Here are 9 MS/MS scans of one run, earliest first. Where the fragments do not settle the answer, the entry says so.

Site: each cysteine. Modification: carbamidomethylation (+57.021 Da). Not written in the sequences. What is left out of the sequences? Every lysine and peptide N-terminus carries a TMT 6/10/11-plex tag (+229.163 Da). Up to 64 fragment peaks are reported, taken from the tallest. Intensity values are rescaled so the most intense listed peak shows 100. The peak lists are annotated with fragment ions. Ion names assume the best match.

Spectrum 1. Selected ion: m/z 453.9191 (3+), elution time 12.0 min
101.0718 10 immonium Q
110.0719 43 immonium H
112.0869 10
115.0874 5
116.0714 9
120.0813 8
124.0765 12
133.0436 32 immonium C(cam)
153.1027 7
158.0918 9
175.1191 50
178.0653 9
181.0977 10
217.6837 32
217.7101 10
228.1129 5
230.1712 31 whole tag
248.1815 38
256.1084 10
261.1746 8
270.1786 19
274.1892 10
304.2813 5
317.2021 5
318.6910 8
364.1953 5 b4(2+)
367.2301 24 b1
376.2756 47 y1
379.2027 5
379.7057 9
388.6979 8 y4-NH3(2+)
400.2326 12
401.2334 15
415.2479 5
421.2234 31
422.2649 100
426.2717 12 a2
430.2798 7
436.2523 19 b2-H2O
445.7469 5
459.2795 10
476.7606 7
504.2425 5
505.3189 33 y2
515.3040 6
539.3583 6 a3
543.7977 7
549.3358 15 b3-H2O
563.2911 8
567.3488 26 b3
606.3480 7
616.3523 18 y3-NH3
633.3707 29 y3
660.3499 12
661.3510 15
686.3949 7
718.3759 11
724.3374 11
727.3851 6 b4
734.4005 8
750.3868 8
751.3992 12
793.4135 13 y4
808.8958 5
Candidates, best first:
1) HSICQEK (firm, 98%)
Molecular formula: C52[13C]8H100N14[15N]2O17S
Intensity explained: 38%
Source protein: Sterile alpha motif domain containing 9 like (Samd9l, A0A8I6AKY8)
Position in protein: 309-315
Order not fixed by the main ion series: S2-I3

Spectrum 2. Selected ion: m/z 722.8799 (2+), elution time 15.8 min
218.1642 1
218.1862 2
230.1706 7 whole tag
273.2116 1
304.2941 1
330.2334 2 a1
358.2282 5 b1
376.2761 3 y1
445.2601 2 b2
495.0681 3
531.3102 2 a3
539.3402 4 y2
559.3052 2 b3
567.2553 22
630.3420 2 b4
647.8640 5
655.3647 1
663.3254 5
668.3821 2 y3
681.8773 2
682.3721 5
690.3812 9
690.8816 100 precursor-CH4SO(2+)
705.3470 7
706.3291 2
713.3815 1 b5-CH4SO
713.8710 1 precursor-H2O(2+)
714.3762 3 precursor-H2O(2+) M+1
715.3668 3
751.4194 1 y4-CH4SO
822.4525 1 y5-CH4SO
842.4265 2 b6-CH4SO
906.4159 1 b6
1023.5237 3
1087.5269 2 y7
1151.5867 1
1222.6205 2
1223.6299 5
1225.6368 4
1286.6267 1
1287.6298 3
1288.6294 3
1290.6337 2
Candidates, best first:
1) QSNAM(+15.99)EYK (good, 90%)
Molecular formula: C56[13C]8H103N13[15N]2O20S
Intensity explained: 60%
Source protein: Calnexin (Canx, P35565)
Position in protein: 509-516
Order not fixed by the main ion series: none

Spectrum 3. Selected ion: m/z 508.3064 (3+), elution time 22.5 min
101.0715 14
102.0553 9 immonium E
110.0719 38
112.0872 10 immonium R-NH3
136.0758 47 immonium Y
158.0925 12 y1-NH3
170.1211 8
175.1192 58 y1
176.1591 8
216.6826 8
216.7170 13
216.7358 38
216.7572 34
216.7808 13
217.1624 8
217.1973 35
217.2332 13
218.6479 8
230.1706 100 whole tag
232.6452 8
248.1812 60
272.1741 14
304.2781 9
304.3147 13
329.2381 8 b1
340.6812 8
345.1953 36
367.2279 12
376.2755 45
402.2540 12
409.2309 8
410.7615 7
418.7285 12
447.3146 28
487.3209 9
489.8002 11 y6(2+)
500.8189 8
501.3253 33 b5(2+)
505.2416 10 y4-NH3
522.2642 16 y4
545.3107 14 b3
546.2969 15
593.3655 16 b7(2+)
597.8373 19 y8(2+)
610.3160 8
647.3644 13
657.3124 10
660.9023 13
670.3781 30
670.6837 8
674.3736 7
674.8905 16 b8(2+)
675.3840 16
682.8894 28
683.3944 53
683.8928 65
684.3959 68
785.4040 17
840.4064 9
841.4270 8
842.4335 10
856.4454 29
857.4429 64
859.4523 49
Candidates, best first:
1) VSEVKPSYR (firm, 98%)
Molecular formula: C63[13C]8H117N15[15N]2O19
Intensity explained: 27%
Order not fixed by the main ion series: S2-E3, V4-K5, P6-S7

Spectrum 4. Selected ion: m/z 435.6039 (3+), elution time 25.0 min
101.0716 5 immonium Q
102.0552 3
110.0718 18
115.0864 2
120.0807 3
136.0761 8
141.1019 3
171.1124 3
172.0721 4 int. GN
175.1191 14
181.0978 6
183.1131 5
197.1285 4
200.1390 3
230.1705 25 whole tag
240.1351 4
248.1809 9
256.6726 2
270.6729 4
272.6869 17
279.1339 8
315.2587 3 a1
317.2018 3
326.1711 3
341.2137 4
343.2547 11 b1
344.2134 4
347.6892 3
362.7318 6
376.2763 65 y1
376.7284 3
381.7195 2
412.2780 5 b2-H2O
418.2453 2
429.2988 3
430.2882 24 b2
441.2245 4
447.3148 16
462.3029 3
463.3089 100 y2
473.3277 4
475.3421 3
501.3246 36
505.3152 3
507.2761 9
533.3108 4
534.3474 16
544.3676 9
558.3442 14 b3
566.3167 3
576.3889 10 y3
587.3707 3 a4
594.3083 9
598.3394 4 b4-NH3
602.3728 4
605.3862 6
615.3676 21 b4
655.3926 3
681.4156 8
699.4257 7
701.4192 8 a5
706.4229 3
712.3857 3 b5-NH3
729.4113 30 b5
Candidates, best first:
1) ISQGNISK (firm, 99%)
Molecular formula: C51[13C]8H103N13[15N]2O17
Intensity explained: 53%
Order not fixed by the main ion series: none

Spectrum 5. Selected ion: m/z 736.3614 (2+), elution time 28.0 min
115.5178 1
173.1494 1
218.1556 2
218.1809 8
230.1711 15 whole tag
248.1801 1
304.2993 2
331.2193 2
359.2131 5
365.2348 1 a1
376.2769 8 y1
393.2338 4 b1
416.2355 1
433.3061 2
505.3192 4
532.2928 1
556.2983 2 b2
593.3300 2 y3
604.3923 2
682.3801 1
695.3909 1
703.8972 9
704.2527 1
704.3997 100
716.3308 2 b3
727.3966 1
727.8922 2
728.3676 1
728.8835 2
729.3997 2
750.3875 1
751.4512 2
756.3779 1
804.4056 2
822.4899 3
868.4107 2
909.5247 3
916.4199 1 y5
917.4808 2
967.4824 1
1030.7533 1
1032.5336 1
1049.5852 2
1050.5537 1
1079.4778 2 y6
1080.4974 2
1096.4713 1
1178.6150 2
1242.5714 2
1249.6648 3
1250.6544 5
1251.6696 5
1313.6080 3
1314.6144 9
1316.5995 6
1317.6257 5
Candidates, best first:
1) YYCYCGK (good, 90%)
Molecular formula: C61[13C]8H100N12[15N]2O17S2
Intensity explained: 14%
Source protein: Nuclear transcription factor, X-box binding-like 1 (Nfxl1, F1LNF3)
Position in protein: 240-246
Order not fixed by the main ion series: C5-G6

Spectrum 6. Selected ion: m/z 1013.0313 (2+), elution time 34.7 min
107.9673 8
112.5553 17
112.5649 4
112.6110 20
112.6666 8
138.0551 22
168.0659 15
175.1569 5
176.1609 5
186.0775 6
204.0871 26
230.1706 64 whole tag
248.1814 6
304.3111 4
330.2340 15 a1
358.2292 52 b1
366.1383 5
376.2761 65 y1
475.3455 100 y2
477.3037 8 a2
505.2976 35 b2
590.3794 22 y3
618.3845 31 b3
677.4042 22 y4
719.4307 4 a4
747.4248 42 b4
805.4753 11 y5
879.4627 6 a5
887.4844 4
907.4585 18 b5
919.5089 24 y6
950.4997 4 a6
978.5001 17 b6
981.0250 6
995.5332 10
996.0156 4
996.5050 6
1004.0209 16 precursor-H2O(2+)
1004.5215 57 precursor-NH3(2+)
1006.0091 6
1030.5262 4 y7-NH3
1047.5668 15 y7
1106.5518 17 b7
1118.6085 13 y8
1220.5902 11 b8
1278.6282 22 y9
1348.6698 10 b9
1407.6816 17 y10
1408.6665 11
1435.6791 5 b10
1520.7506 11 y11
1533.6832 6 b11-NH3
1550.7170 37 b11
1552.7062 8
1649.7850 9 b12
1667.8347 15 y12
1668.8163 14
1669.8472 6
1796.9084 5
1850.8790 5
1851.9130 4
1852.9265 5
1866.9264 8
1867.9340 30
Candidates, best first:
1) QFLECAQNQSDVK (firm, 99%)
Molecular formula: C81[13C]8H143N21[15N]2O28S
Intensity explained: 74%
Order not fixed by the main ion series: none

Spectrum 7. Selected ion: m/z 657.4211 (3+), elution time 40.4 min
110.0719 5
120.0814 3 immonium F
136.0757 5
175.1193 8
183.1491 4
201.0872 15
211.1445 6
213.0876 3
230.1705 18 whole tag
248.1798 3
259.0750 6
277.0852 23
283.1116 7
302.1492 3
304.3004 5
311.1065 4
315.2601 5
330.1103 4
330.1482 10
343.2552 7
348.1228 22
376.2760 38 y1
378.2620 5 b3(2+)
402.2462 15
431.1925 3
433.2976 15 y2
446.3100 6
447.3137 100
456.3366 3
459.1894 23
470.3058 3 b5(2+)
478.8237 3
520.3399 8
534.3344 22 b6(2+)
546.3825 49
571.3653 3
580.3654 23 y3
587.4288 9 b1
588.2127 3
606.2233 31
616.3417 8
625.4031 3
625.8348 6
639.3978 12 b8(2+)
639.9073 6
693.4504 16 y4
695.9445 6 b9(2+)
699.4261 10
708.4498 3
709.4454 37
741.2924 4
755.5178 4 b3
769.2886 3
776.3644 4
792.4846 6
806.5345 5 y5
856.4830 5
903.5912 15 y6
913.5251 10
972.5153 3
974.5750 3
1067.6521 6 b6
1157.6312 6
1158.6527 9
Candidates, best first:
1) KPAPSQPLLFGK (firm, 99%)
Molecular formula: C85[13C]12H159N18[15N]3O21
Intensity explained: 28%
Source protein: Branched-chain-amino-acid aminotransferase, mitochondrial (Bcat2, O35854)
Position in protein: 48-59
Order not fixed by the main ion series: P2-A3, P4-S5
Probably mixed in: LLQDVDINR [z=2] - y1 175.1193, y3 402.2462, b2 456.3366, y5 616.3417, b4 699.4261, b6 913.5251, y8 972.5153

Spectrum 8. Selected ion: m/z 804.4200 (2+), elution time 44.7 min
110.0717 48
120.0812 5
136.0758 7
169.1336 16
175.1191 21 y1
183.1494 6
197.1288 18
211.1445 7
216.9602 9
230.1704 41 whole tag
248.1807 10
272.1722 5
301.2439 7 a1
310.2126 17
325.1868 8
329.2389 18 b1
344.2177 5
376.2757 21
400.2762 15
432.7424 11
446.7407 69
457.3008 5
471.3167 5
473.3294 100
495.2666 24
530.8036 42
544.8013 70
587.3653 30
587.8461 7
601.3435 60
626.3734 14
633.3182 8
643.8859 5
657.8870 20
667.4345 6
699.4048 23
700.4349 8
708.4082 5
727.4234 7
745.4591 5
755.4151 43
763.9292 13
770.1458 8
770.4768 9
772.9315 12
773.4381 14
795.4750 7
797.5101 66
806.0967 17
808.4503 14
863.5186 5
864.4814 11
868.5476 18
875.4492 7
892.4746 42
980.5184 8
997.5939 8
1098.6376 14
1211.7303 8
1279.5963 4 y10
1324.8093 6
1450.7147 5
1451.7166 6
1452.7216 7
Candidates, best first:
1) VCCEGMLIQLR (tentative, 60%)
2) anything else (tentative, 40%)
Probably mixed in: VAPEEHPVLLTEAPLNPK [z=3] - y1 376.2757, b2 400.2762, y2 473.3294, b4 626.3734, b5 755.4151, y5 797.5101, y6 868.5476, b6 892.4746, y7 997.5939, y8 1098.6376, y10 1324.8093

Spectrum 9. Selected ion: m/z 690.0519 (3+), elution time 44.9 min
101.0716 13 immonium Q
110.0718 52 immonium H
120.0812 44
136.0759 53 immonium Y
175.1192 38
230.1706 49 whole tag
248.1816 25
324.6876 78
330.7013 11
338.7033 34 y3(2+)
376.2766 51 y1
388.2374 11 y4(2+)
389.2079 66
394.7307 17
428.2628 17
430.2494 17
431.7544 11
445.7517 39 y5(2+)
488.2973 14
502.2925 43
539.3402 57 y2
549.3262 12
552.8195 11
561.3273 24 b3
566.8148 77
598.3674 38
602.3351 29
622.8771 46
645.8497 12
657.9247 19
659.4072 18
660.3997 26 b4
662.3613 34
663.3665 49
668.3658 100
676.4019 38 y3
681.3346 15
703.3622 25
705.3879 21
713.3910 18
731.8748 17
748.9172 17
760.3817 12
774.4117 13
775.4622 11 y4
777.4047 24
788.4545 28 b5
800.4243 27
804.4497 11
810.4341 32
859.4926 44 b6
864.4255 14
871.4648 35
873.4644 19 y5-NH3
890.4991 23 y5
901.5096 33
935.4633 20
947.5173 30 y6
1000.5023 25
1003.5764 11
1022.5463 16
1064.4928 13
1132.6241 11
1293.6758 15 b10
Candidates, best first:
1) MTVVQAYVGDVHYK (firm, 99%)
Molecular formula: C89[13C]8H152N20[15N]2O25S
Intensity explained: 33%
Source protein: Plasma membrane calcium-transporting ATPase 2 (Atp2b2, P11506)
Position in protein: 509-522
Order not fixed by the main ion series: M1-V3, Y7-V8
Probably mixed in: RFDEILEASDGIM(+15.99)VAR [z=3] - y1 175.1192, y8 864.4255, y9 935.4633, b6 1003.5764, b7 1132.6241

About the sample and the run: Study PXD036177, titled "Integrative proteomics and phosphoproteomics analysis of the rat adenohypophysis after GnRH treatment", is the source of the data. Biological source: Rattus norvegicus. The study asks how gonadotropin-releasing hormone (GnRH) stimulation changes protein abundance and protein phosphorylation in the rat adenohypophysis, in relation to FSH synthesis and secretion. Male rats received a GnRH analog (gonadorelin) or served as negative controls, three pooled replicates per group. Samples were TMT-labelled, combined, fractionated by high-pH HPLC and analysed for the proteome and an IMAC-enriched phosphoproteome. The sample: material: adenohypophysis; multiplexed conditions: negative control and GnRH (gonadorelin) treated. The sample was digested using trypsin. Instrument and fragmentation method: Q Exactive HF, HCD.